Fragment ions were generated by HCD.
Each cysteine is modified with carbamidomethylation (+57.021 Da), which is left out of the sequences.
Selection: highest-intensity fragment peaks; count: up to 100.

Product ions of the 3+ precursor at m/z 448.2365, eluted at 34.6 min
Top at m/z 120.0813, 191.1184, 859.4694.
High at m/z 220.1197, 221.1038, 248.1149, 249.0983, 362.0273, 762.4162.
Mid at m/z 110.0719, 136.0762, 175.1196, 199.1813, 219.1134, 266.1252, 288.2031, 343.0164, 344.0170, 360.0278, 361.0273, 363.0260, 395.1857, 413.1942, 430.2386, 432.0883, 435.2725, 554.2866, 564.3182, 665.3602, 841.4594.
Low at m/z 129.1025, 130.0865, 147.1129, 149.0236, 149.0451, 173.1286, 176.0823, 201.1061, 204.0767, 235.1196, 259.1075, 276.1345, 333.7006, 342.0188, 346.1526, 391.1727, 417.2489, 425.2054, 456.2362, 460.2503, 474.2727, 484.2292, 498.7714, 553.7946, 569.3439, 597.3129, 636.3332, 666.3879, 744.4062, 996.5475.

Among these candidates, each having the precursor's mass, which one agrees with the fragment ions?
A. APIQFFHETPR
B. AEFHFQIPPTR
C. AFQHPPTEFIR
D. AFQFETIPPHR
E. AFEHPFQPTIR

C, peptide AFQHPPTEFIR.

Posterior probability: 0.99
Peak assignments: 120.0813 immonium F | 191.1184 a(2) | 859.4694 y(7) | 762.4162 y(6) | 435.2725 y(3) | 219.1134 b(2) | 110.0719 immonium H | 564.3182 y(4) | 430.2386 y(7)^2 | 413.1942 int(FQH) | 175.1196 y(1) | 266.1252 int(QH) | 554.2866 y(9)-NH3^2 | 841.4594 y(7)-H2O | 665.3602 y(5) | 288.2031 y(2) | 636.3332 y(10)^2 | 553.7946 y(9)-H2O^2 | 235.1196 int(HP) | 456.2362 a(4) | 276.1345 int(FQ) | 744.4062 y(6)-H2O | 425.2054 int(PPTE) | 484.2292 b(4) | 498.7714 y(8)^2